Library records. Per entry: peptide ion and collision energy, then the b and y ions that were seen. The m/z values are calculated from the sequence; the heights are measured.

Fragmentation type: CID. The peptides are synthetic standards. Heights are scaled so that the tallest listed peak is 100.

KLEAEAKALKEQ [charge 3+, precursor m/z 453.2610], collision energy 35
147.076 2 y_1
186.118 1 b_3++
221.637 1 b_4++
242.186 1 b_2
259.153 1 y_4++
276.119 1 y_2
286.158 1 b_5++
294.671 4 y_5++
321.676 1 b_6++
358.719 4 y_6++
371.229 2 b_3
385.724 3 b_7++
394.237 100 y_7++
404.214 9 y_3
421.243 2 b_8++
442.266 12 b_4
458.759 1 y_8++
477.785 3 b_9++
494.277 6 y_9++
517.298 10 y_4
541.832 2 b_10++
558.798 19 y_10++
571.309 24 b_5
588.335 29 y_5
606.353 8 b_11++
615.340 44 y_11++
642.346 7 b_6
716.430 2 y_6
770.441 3 b_7
787.467 1 y_7
841.478 1 b_8
916.510 1 y_8
954.562 1 b_9
987.547 1 y_9
1082.657 1 b_10

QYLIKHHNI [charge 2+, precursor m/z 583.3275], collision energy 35
246.145 20 y_2
292.129 6 b_2
381.224 4 y_6++
383.204 40 y_3
405.213 22 b_3
437.767 9 y_7++
460.759 6 b_7++
517.780 90 b_8++
518.297 100 b_4
519.298 31 y_8++
520.263 76 y_4
646.392 10 b_5
648.358 44 y_5
761.442 29 y_6
783.451 5 b_6
874.526 45 y_7
920.510 16 b_7
1034.553 2 b_8
1037.589 1 y_8

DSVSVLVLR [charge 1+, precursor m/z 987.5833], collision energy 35
288.203 1 y_2
302.135 1 b_3
387.271 1 y_3
389.167 1 b_4
488.235 1 b_5
500.355 1 y_4
599.424 2 y_5
601.319 4 b_6
686.456 2 y_6
700.388 1 b_7
785.524 2 y_7
813.472 1 b_8
872.556 100 y_8

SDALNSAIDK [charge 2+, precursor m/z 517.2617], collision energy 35
147.113 1 y_1
203.066 21 b_2
262.140 18 y_2
267.150 1 y_5++
274.103 37 b_3
324.172 1 y_6++
375.224 9 y_3
380.714 1 y_7++
387.187 22 b_4
416.232 11 y_8++
446.261 10 y_4
473.746 2 y_9++
501.230 10 b_5
533.293 27 y_5
588.262 3 b_6
647.336 100 y_6
659.299 3 b_7
760.420 34 y_7
772.384 9 b_8
831.457 50 y_8
887.411 5 b_9
946.484 1 y_9

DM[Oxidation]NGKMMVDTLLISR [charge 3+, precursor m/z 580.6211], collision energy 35
175.119 4 y_1
188.121 1 y_3++
244.663 2 y_4++
262.151 18 y_2
263.070 6 b_2
281.618 1 b_5++
301.205 2 y_5++
347.138 2 b_6++
351.729 2 y_6++
375.235 70 y_3
377.113 3 b_3
409.243 5 y_7++
434.134 3 b_4
458.777 5 y_8++
462.193 14 b_8++
488.319 100 y_4
519.706 13 b_9++
524.297 8 y_9++
562.229 71 b_5
570.230 37 b_10++
589.817 3 y_10++
601.403 17 y_5
626.772 65 b_11++
682.375 6 y_12++
683.314 66 b_12++
693.269 7 b_6
702.451 14 y_6
739.397 33 y_13++
739.856 33 b_13++
783.372 19 b_14++
812.915 2 y_14++
817.478 21 y_7
824.310 11 b_7
916.546 4 y_8
923.378 9 b_8
1038.405 3 b_9
1047.587 1 y_9
1139.453 2 b_10
1178.627 1 y_10
1252.537 1 b_11
1365.621 1 b_12

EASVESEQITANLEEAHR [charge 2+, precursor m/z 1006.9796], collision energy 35
288.119 1 b_3
312.178 4 y_2
383.215 9 y_3
387.187 1 b_4
512.258 16 y_4
516.230 2 b_5
577.302 1 y_10++
603.262 1 b_6
641.300 18 y_5
641.331 18 y_11++
732.305 4 b_7
749.368 10 y_13++
754.384 17 y_6
813.890 5 y_14++
860.363 7 b_8
863.424 8 y_15++
868.427 44 y_7
906.940 14 y_16++
919.924 2 b_17++
939.464 39 y_8
942.458 13 y_17++
973.447 15 b_9
1040.512 100 y_9
1074.495 3 b_10
1145.532 3 b_11
1153.596 37 y_10
1259.575 4 b_12
1281.655 27 y_11
1372.659 6 b_13
1410.697 13 y_12
1497.729 18 y_13
1501.702 2 b_14
1626.772 6 y_14
1630.744 3 b_15
1701.781 1 b_16
1725.840 1 y_15
1812.872 1 y_16
1838.840 6 b_17

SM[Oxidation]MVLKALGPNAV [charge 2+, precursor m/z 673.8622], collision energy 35
235.075 3 b_2
303.166 1 y_3
366.115 6 b_3
385.232 3 y_8++
389.204 4 b_7++
400.219 15 y_4
457.241 63 y_5
465.184 13 b_4
474.256 1 b_9++
491.308 3 y_10++
522.783 3 b_10++
570.325 19 y_6
578.268 24 b_5
579.804 22 b_11++
615.323 95 b_12++
630.346 12 y_12++
641.362 27 y_7
706.363 5 b_6
769.457 16 y_8
777.400 15 b_7
882.541 14 y_9
890.484 100 b_8
947.505 26 b_9
981.609 7 y_10
1044.558 1 b_10
1112.650 2 y_11
1158.601 1 b_11
1229.638 1 b_12

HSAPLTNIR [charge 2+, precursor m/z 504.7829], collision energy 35
175.119 10 y_1
197.098 3 b_4++
225.098 57 b_2
252.150 1 y_4++
288.203 2 y_2
296.135 18 b_3
304.164 9 b_6++
308.692 1 y_5++
357.219 7 y_6++
361.185 1 b_7++
393.188 1 b_4
402.246 2 y_3
417.727 3 b_8++
436.253 1 y_8++
607.320 2 b_6
616.378 2 y_5
713.430 100 y_6
721.363 2 b_7
784.468 85 y_7
834.447 7 b_8
871.500 51 y_8

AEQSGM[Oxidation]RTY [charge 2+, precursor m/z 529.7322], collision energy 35
182.081 7 y_1
201.087 15 b_2
283.129 11 y_2
329.146 9 b_3
388.671 3 b_7++
416.178 16 b_4
429.692 100 y_7++
439.195 39 b_8++
439.230 39 y_3
473.199 2 b_5
494.214 6 y_8++
586.265 5 y_4
620.234 5 b_6
643.287 32 y_5
730.319 40 y_6
776.336 10 b_7
858.377 20 y_7
877.383 8 b_8